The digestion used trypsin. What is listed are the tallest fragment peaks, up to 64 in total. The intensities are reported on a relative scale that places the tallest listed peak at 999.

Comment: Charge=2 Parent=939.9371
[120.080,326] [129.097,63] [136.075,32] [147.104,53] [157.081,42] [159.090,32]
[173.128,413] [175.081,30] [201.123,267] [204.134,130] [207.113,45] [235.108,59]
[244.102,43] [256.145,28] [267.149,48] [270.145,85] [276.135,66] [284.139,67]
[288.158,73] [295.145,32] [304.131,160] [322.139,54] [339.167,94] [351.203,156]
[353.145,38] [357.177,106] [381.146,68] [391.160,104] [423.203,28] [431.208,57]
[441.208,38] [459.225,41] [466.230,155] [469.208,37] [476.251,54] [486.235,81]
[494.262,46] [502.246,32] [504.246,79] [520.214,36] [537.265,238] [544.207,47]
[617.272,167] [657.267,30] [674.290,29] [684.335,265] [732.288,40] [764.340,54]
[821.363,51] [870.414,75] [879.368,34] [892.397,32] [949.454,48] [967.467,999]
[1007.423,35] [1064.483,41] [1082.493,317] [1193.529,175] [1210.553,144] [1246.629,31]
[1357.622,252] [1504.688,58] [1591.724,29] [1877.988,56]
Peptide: SLSSFFQDPWFADFGK
Chance of being right: 0.99
Other candidates: nothing close
Calculated mass: 1877.8625 Da; Precursor error: -1.5 ppm; Explained intensity: 83%; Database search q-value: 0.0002; Measured neutral mass: 1877.860 Da; Specificity: one end was not made by the enzyme; Order not fixed by the main ion series: S1-L2, G15-K16
Identified fragments:
967.467: y8
173.128: a2
120.080: Imm-F
1082.493: y9
201.123: b2
684.335: y6
1357.622: y11
537.265: y5
1193.529: y10-NH3
617.272: internal PWFAD
304.131: internal SSF-H2O
351.203: y3
466.230: y4
1210.553: y10
204.134: y2
357.177: b4-H2O
391.160: internal FQD
270.145: b3-H2O
504.246: b5-H2O
870.414: y7
288.158: b3
284.139: internal PW
276.135: internal FQ
235.108: internal SF
1504.688: y12
431.208: internal PWF
764.340: internal PWFADF
322.139: internal SSF
267.149: internal FF-CO
949.454: y8-H2O
207.113: internal SF-CO
1064.483: y9-H2O
469.208: internal SSFF
502.246: internal PWFA
159.090: Imm-W
295.145: internal FF
1591.724: y13
256.145: internal PW-CO
423.203: internal FFQ